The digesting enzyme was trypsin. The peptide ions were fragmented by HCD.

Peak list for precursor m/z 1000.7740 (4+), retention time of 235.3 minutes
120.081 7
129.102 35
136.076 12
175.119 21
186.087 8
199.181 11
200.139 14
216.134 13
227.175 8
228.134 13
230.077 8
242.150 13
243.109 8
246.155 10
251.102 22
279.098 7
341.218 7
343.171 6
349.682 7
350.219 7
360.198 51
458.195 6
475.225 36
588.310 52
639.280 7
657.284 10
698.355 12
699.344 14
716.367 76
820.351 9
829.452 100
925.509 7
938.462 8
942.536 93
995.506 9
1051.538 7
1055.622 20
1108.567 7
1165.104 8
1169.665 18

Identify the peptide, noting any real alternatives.
#1 DYSKYYKTIDDLKNQILNLTTDNANILLQIDNAR - 99%

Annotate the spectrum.
ion	m/z
y7+	829.45
y8+	942.54
y6+	716.37
y5+	588.31
y3+	360.20
y4+	475.23
a2+	251.10
y1+	175.12
y9+	1055.62
y10+	1169.67
y6-NH3+	699.34
LN-CO internal	200.14
LN internal	228.13
SK internal	216.13
QI internal	242.15
immonium Y	136.08
y6-H2O+	698.36
IL-CO internal	199.18
b5+	657.28
y2+	246.16
b6+	820.35
IL internal	227.18
NA internal	186.09
NQ internal	243.11
b19++	1165.10
b15++	938.46
DN internal	230.08
b5-H2O+	639.28
b18++	1108.57
ILN internal	341.22
b2+	279.10
y8-NH3+	925.51
b17++	1051.54
y6-H2O++	349.68
y3-NH3+	343.17
y4-NH3+	458.20

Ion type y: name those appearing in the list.
y1, y2, y3, y4, y5, y6, y7, y8, y9 and y10.

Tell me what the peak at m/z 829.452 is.
Assignment for m/z 829.452: y7+, i.e. the last 7 residues (LQIDNAR), charge 1+.